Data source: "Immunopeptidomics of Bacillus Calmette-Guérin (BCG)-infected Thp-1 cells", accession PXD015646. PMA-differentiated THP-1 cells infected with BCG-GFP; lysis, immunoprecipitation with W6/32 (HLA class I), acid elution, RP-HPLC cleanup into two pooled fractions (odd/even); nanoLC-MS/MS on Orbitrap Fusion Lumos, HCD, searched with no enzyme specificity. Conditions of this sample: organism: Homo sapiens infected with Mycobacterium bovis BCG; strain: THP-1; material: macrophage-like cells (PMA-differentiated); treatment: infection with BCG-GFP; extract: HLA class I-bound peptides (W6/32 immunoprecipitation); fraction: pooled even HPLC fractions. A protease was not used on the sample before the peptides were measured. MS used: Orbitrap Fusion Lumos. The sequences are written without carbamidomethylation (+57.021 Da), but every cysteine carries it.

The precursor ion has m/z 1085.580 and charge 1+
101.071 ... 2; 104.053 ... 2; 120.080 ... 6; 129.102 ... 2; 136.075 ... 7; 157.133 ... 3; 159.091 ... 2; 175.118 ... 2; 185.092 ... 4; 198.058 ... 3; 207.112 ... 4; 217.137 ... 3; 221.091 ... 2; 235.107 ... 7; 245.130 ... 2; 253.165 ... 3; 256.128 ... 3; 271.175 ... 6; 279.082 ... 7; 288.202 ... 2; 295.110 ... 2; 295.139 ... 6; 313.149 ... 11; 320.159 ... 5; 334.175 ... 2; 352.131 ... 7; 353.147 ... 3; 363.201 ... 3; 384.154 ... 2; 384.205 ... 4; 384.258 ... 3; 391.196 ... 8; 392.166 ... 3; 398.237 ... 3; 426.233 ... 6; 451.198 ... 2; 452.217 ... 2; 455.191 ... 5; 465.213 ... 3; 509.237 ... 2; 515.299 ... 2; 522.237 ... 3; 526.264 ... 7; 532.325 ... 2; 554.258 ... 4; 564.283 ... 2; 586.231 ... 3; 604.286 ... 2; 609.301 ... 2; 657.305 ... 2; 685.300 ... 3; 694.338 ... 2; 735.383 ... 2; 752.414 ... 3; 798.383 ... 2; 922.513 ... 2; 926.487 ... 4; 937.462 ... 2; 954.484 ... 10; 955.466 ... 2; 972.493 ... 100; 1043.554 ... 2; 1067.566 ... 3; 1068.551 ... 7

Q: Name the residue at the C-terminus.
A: Residue: leucine or isoleucine (L/I).

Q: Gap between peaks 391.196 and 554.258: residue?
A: The peaks are 163.062 apart, matching tyrosine (Y) with residue mass 163.063.

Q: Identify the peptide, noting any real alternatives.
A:
  YAVGYMLRL | high

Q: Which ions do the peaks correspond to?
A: 104.053 -> immonium M, 136.075 -> immonium Y, 207.112 -> a(2), 235.107 -> b(2), 288.202 -> y(2), 320.159 -> internal VGY, 334.175 -> b(3), 352.131 -> internal GYM, 363.201 -> a(4), 391.196 -> b(4), 451.198 -> internal VGYM, 465.213 -> internal GYML, 515.299 -> y(4)-NH3, 526.264 -> a(5), 532.325 -> y(4), 554.258 -> b(5), 657.305 -> a(6), 685.300 -> b(6), 735.383 -> y(6)-NH3, 752.414 -> y(6), 798.383 -> b(7), 922.513 -> y(8), 926.487 -> a(8), 937.462 -> b(8)-NH3, 954.484 -> b(8), 1067.566 -> prec-H2O, 1068.551 -> prec-NH3